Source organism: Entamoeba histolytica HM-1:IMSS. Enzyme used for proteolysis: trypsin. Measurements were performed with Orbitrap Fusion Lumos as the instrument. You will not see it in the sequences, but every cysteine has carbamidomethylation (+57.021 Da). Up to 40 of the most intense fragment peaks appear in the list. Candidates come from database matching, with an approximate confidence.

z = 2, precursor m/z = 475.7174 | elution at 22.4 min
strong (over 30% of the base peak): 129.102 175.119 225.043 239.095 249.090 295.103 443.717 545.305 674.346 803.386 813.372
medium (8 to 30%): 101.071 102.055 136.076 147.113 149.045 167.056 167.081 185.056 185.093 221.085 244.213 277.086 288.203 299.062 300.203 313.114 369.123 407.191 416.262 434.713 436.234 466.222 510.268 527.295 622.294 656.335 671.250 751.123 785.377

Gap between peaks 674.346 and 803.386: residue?
Spacing 129.040 -> glutamate (E), residue mass 129.043.

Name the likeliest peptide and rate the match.
M(+15.99)EEEQLR
ID confidence: very high, 99%
Other contenders: none

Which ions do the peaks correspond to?
175.119 = y1 +R; 288.203 = y2 +L; 416.262 = y3 +Q; 545.305 = y4 +E; 674.346 = y5 +E; 803.386 = y6 +E; 277.086 = b2 +M(+15.99)E; 527.295 = y4-H2O; 656.335 = y5-H2O; 785.377 = y6-H2O; 249.090 = a2; 443.717 = parent-CH4SO²⁺; 101.071 = immonium Q; 102.055 = immonium E